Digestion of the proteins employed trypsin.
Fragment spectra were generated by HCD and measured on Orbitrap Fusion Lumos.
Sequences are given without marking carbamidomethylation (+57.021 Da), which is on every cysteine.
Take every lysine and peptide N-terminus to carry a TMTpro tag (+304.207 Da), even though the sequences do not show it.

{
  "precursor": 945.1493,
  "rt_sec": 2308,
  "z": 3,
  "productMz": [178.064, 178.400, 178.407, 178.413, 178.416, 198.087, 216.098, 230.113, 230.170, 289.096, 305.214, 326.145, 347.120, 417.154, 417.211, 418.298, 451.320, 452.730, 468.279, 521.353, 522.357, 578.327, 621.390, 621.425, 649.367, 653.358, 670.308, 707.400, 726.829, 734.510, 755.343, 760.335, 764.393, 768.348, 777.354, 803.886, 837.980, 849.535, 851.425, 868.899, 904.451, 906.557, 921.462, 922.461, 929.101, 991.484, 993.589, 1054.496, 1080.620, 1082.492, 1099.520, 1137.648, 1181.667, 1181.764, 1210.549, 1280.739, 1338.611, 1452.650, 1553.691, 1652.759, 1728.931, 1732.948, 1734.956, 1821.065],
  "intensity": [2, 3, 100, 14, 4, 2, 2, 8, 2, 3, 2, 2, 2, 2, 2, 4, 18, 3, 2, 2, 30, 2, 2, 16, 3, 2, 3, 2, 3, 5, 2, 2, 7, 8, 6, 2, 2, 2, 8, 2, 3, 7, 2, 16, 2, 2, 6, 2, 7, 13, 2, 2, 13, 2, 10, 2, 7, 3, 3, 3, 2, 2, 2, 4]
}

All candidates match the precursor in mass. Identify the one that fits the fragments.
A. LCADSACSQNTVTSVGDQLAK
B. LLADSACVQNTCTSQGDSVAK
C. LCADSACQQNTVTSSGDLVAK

C. b and y ion matches: 10 for A, 4 for B and 22 for C.

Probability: 0.99
Annotation: y2 at 522.36; y1 at 451.32; b6 at 922.46; y3 at 621.43; y9 at 1181.67; b7 at 1082.49; b8 at 1210.55; b5 at 851.43; b4 at 764.39; y6 at 906.56; b9 at 1338.61; y8 at 1080.62; y7 at 993.59; y4 at 734.51; b1 at 418.30; b3 at 649.37; int. CQ at 289.10; b6-H2O at 904.45; b10 at 1452.65; b12 at 1652.76; b11 at 1553.69; y10 at 1280.74; y5 at 849.54; int. CQQ at 417.15; a7 at 1054.50; whole tag at 305.21; b2 at 578.33; int. SSGD at 347.12; int. NT at 216.10; int. NT-H2O at 198.09